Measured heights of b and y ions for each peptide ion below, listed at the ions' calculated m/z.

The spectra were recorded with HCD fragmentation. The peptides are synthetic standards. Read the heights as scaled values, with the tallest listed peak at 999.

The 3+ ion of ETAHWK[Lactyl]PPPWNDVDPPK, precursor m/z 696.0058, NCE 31
147.1128; 98 "y1"
171.1128; 49 "y3^2+"
231.0975; 74 "b2"
244.1656; 145 "y2"
302.1347; 22 "b3"
341.2183; 999 "y3"
413.1981; 157 "b6^2+"
439.1936; 78 "b4"
456.2453; 28 "y4"
461.7245; 244 "b7^2+"
510.2509; 109 "b8^2+"
534.2615; 19 "y9^2+"
555.3137; 66 "y5"
558.7773; 71 "b9^2+"
582.7878; 130 "y10^2+"
625.2729; 129 "b5"
631.3142; 123 "y11^2+"
670.3406; 46 "y6"
784.3835; 130 "y7"
815.8860; 6 "b13^2+"
825.3890; 363 "b6"
970.4523; 52 "b16^2+"
970.4629; 52 "y8"
1067.5156; 252 "y9"
1116.5472; 11 "b9"
1164.5684; 98 "y10"
1261.6212; 5 "y11"

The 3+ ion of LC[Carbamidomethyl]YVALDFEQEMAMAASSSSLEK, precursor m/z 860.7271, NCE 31
147.1128; 230 "y1"
274.1220; 160 "b2"
276.1554; 203 "y2"
389.2395; 60 "y3"
476.2715; 192 "y4"
563.3035; 218 "y5"
650.3356; 315 "y6"
671.3049; 11 "y13^2+"
737.3676; 569 "y7"
808.4047; 999 "y8"
879.4418; 640 "y9"
982.4703; 11 "b8"
1081.5194; 90 "y11"
1368.6140; 45 "b11"
1701.7321; 6 "b14"

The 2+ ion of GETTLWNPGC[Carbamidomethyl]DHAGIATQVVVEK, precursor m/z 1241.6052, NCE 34
147.1128; 264 "y1"
187.0713; 186 "b2"
276.1554; 410 "y2"
288.1190; 224 "b3"
375.2238; 670 "y3"
389.1667; 279 "b4"
474.2922; 578 "y4"
502.2508; 379 "b5"
573.3607; 187 "y5"
688.3301; 346 "b6"
701.4192; 115 "y6"
802.3730; 185 "b7"
802.4669; 141 "y7"
840.9223; 564 "y16^2+"
873.5040; 324 "y8"
897.9438; 203 "y17^2+"
1043.6095; 330 "y10"
1114.6466; 183 "y11"
1251.7056; 362 "y12"
1368.5637; 105 "b12"
1439.6008; 113 "b13"
1583.7847; 203 "y15"
1609.7064; 159 "b15"
1680.8374; 999 "y16"
1794.8802; 116 "y17"

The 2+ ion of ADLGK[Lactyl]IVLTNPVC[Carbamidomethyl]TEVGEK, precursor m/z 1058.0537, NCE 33
147.1128; 151 "y1"
187.0713; 40 "b2"
276.1554; 75 "y2"
300.1554; 250 "b3"
333.1768; 386 "y3"
357.1768; 109 "b4"
432.2453; 234 "y4"
557.2930; 999 "b5"
561.2878; 254 "y5"
662.3356; 404 "y6"
670.3770; 463 "b6"
769.4454; 237 "b7"
882.5295; 71 "b8"

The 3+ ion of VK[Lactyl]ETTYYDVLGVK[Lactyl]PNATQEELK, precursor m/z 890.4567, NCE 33
147.1128; 347 "y1"
260.1969; 168 "y2"
300.1918; 710 "b2"
536.7453; 112 "b8^2+"
631.3297; 99 "b5"
794.3931; 146 "b6"
818.4254; 154 "y7"
1029.5211; 999 "y9"
1072.4833; 297 "b8"
1229.6372; 182 "y10"
1284.6359; 495 "b10"
1385.7271; 124 "y12"

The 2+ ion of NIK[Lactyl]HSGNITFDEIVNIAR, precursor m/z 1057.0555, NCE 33
175.1190; 189 "y1"
228.1343; 131 "b2"
246.1561; 53 "y2"
359.2401; 40 "y3"
428.2504; 450 "b3"
473.2831; 165 "y4"
565.3093; 135 "b4"
572.3515; 109 "y5"
652.3413; 77 "b5"
685.4355; 115 "y6"
709.3628; 53 "b6"
714.8413; 34 "b12^2+"
814.4781; 376 "y7"
823.4057; 112 "b7"
843.4339; 466 "y15^2+"
929.5051; 152 "y8"
934.4811; 104 "b16^2+"
936.4897; 94 "b8"
943.4919; 240 "y16^2+"
1037.5375; 31 "b9"
1076.5735; 183 "y9"
1177.6212; 518 "y10"
1290.7052; 191 "y11"
1404.7482; 138 "y12"
1428.6754; 40 "b12"
1461.7697; 495 "y13"
1548.8016; 999 "y14"
1685.8606; 465 "y15"
1885.9767; 50 "y16"

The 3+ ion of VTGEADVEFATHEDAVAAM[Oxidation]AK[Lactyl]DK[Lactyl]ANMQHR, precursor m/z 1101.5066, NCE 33
175.1190; 999 "y1"
258.1448; 81 "b3"
286.1421; 123 "y4^2+"
312.1779; 108 "y2"
573.2515; 108 "b6"
685.3198; 99 "y5"
756.3570; 226 "y6"
956.4731; 260 "y7"
1071.5000; 282 "y8"
1342.6532; 112 "y10"

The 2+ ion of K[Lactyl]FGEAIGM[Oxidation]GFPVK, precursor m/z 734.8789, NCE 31
147.1128; 426 "y1"
246.1812; 43 "y2"
343.2340; 999 "y3"
348.1918; 603 "b2"
405.2133; 748 "b3"
490.2313; 50 "b9^2+"
490.3024; 13 "y4"
534.2559; 303 "b4"
547.3239; 469 "y5"
563.7655; 35 "b10^2+"
605.2930; 395 "b5"
751.3807; 634 "y7"
775.3985; 44 "b7"
864.4648; 153 "y8"
922.4339; 35 "b8"
935.5019; 384 "y9"
1064.5444; 55 "y10"
1121.5659; 669 "y11"
1126.5238; 65 "b10"
1223.5765; 44 "b11"
1268.6344; 235 "y12"